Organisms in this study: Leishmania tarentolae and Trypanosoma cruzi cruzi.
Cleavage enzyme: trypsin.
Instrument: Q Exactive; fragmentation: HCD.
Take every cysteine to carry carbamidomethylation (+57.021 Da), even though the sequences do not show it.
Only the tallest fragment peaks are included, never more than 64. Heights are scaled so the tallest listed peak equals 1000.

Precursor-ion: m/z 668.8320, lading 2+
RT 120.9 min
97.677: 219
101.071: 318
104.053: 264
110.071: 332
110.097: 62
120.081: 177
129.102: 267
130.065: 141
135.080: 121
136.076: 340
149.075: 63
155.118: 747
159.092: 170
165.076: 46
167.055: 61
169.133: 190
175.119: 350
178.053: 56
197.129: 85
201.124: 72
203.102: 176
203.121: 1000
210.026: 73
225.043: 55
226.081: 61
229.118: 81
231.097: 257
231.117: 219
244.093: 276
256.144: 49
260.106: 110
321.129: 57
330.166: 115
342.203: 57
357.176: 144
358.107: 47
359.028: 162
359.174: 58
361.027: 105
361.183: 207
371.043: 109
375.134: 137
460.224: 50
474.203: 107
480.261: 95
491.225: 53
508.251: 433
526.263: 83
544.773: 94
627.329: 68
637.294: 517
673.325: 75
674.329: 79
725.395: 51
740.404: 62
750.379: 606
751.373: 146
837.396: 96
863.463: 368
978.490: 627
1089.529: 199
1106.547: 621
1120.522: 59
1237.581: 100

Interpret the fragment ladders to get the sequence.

Precursor neutral mass is 1335.649 Da (m/z 668.8320, charge state 2+).

Reading from the C-terminal end, the y series starts at water plus a proton (19.018):
y1 175.119: +156.101 = R
y? 361.183: +186.064 = a gap that fits W, or A + D, or E + G (order open)
y? 508.251: +147.068 = F
y? 637.294: +129.043 = E
y? 750.379: +113.085 = L/I
y? 863.463: +113.084 = L/I
y? 978.490: +115.027 = D
y? 1106.547: +128.057 = Q
y? 1237.581: +131.034 = M
Subtracting the last y ion from MH+: 99.08 = V

b ions read from the N-terminal end; the starting point is a proton (1.007):
b2 231.117: +230.110 = a gap that fits E + T, or M + V (order open)
b3 359.174: +128.057 = Q
b4 474.203: +115.029 = D

Sequence with mass gaps: VMQDLLEF<gap 186.064>R. I and L are not distinguished.

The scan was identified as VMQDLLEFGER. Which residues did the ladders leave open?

GE accounts for the 186.064 gap (calc. 186.064).
Total: 1335.649 Da calculated, 1335.649 Da from the precursor.

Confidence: 0.99
Peak labels: 101.071 Imm-Q; 104.053 Imm-M; 120.081 Imm-F; 175.119 y1; 201.124 internal DL-CO; 203.121 a2; 229.118 internal DL; 231.117 b2; 244.093 internal QD; 260.106 internal MQ; 342.203 internal DLL; 357.176 internal QDL; 359.174 b3; 361.183 y3; 375.134 internal MQD; 474.203 b4; 491.225 y4-NH3; 508.251 y4; 544.773 y9-H2O^2+; 637.294 y5; 750.379 y6; 863.463 y7; 978.490 y8; 1089.529 y9-NH3; 1106.547 y9; 1237.581 y10